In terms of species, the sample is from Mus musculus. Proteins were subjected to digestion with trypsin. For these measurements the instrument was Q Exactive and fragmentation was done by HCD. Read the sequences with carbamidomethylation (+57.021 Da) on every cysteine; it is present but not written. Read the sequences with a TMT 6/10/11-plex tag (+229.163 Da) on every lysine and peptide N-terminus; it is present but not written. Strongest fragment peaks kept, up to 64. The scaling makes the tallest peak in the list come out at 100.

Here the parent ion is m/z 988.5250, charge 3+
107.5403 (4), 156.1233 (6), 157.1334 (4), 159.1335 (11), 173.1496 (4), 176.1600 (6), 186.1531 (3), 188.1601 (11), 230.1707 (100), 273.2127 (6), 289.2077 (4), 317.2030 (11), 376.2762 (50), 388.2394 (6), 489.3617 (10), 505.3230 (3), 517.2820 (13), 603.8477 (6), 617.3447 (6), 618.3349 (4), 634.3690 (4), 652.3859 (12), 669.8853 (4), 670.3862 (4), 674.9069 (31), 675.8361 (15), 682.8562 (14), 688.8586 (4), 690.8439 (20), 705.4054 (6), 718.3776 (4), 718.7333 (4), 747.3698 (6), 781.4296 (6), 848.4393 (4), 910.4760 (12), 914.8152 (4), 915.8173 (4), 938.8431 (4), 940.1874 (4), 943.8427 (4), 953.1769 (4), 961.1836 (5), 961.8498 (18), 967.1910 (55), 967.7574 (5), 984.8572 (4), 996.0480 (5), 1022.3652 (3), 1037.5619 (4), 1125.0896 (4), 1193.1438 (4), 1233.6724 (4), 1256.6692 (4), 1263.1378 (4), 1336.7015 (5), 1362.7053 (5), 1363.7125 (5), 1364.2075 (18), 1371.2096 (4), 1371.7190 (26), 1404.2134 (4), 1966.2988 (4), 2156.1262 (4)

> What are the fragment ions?
376.2762 -> y1; 505.3230 -> y2; 652.3859 -> y3; 781.4296 -> y4; 910.4760 -> y5; 634.3690 -> y6²⁺; 317.2030 -> b1; 388.2394 -> b2; 517.2820 -> b3; 618.3349 -> b4; 747.3698 -> b5; 1233.6724 -> b7; 617.3447 -> b7²⁺; 682.8562 -> b8²⁺; 718.3776 -> b9²⁺; 289.2077 -> a1; 967.1910 -> precursor-CH4SO³⁺; 230.1707 -> intact tag

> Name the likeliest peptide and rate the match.
SAETEKEMANM[Oxidation]KEEFEK - probable, 95%

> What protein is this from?
Myosin-1 (Myh1, Q5SX40), residues 849 to 865.

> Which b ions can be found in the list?
b1, b2, b3, b4, b5, b7, b8 and b9.